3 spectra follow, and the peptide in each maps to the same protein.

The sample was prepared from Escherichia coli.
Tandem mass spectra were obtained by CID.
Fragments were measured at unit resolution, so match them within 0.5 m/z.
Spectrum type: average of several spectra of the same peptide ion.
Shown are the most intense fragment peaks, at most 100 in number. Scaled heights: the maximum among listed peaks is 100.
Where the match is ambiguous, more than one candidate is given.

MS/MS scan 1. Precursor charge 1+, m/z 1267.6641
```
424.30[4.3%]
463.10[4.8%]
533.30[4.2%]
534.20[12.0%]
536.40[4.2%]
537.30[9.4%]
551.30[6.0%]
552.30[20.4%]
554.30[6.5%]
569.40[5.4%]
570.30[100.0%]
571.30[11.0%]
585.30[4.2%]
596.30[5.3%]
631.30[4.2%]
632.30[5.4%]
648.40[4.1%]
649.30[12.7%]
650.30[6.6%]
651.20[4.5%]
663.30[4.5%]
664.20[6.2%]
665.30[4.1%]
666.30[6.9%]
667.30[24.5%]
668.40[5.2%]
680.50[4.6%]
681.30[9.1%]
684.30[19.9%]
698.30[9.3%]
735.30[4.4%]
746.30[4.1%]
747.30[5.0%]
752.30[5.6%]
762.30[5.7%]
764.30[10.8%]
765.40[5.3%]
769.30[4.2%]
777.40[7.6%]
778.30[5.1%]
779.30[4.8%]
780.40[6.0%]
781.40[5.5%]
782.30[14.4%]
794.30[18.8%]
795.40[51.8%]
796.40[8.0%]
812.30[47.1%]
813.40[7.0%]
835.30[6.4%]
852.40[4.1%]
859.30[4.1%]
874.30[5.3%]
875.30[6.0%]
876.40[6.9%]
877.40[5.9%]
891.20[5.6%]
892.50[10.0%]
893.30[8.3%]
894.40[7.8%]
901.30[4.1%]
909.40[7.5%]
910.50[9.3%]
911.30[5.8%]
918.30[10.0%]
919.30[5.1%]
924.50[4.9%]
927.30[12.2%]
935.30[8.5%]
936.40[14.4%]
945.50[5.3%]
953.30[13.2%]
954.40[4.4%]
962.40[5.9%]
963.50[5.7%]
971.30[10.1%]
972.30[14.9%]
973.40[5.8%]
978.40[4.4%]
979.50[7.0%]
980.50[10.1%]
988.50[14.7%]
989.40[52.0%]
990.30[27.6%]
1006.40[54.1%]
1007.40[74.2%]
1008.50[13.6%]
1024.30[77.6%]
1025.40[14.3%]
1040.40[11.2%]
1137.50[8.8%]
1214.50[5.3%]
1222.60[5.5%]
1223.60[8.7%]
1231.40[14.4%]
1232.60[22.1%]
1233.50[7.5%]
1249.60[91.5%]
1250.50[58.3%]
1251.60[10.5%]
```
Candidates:
1. LNIDQNPGTAPK, probability 99%
Peak identities:
| m/z | ion |
|---|---|
| 570.30 | y6 |
| 684.30 | y7 |
| 812.30 | y8 |
| 927.30 | y9 |
| 1040.40 | y10 |
| 698.30 | b6 |
| 795.40 | b7 |
| 953.30 | b9 |
| 1024.30 | b10 |
| 552.30 | y6-H2O |
| 794.30 | y8-H2O |
| 935.30 | b9-H2O |
| 1006.40 | b10-H2O |
| 1007.40 | b10-NH3 |
| 1249.60 | prec-H2O |
| 571.30 | y6 13C |
| 796.40 | b7 13C |
| 813.40 | y8 13C |
| 954.40 | b9 13C |
| 1008.50 | b10-NH3 13C |
| 1025.40 | b10 13C |

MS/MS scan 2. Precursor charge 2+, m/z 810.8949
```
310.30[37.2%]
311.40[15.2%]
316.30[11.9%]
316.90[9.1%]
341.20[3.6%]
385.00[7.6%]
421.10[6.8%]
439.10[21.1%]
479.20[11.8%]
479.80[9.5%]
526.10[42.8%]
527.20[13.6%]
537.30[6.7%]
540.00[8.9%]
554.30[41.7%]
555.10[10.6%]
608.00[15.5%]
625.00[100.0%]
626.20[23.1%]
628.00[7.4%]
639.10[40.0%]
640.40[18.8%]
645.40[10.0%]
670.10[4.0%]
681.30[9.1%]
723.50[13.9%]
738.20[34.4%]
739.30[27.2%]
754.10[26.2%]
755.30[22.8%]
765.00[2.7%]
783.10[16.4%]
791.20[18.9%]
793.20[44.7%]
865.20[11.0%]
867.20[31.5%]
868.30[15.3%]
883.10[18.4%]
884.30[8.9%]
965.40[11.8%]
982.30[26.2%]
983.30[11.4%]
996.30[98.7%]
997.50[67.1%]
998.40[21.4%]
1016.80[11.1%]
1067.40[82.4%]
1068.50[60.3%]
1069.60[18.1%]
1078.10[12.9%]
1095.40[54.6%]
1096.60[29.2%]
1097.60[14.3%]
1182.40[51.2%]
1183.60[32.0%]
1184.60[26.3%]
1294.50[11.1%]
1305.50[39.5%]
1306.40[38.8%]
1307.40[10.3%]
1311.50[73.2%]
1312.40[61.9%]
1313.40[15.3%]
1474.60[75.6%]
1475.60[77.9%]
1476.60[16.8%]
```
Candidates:
1. MIAPILDEIADEYQ, probability 99%
Peak identities:
| m/z | ion |
|---|---|
| 439.10 | y3 |
| 554.30 | y4 |
| 625.00 | y5 |
| 738.20 | y6 |
| 867.20 | y7 |
| 982.30 | y8 |
| 1095.40 | y9 |
| 1305.50 | y11 |
| 526.10 | b5 |
| 639.10 | b6 |
| 754.10 | b7 |
| 883.10 | b8 |
| 996.30 | b9 |
| 1067.40 | b10 |
| 1182.40 | b11 |
| 1311.50 | b12 |
| 1474.60 | b13 |
| 421.10 | y3-H2O |
| 608.00 | y5-NH3 |
| 865.20 | b8-H2O |
| 385.00 | a4 |
| 527.20 | b5 13C |
| 868.30 | y7 13C |
| 983.30 | y8 13C |
| 1068.50 | b10 13C |
| 1096.60 | y9 13C |
| 1183.60 | b11 13C |
| 1306.40 | y11 13C |
| 1312.40 | b12 13C |
| 1475.60 | b13 13C |

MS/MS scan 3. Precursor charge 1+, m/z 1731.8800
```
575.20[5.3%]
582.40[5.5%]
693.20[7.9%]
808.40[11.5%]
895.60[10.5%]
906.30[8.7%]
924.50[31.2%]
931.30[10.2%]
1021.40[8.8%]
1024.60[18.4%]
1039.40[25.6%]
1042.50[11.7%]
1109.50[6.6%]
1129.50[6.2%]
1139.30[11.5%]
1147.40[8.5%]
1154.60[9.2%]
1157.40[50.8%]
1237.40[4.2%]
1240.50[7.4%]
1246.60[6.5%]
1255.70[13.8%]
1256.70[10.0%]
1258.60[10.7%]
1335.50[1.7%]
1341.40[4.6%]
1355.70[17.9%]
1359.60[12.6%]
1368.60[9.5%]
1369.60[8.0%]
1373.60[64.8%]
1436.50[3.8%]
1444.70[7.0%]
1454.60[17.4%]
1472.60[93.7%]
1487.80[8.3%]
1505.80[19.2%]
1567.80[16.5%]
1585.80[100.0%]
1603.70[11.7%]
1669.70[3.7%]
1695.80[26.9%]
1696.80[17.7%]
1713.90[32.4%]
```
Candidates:
1. IIHLTDDSFDTDVLK, probability 99%
Peak identities:
| m/z | ion |
|---|---|
| 924.50 | y8 |
| 1039.40 | y9 |
| 1154.60 | y10 |
| 1255.70 | y11 |
| 1368.60 | y12 |
| 1505.80 | y13 |
| 808.40 | b7 |
| 895.60 | b8 |
| 1042.50 | b9 |
| 1157.40 | b10 |
| 1258.60 | b11 |
| 1373.60 | b12 |
| 1472.60 | b13 |
| 1585.80 | b14 |
| 906.30 | y8-H2O |
| 1021.40 | y9-H2O |
| 1487.80 | y13-H2O |
| 1024.60 | b9-H2O |
| 1240.50 | b11-H2O |
| 1355.70 | b12-H2O |
| 1454.60 | b13-H2O |
| 1567.80 | b14-H2O |
| 1129.50 | a10 |
| 1444.70 | a13 |
| 1713.90 | prec-H2O |
| 1256.70 | y11 13C |
| 1369.60 | y12 13C |

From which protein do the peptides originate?
Thioredoxin 1 (trxA, P0AA25).

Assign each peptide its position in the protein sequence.
IIHLTDDSFDTDVLK (5-19), MIAPILDEIADEYQ (38-51), LNIDQNPGTAPK (59-70).

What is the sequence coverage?
They cover 38% of the protein, 41 of its 109 residues.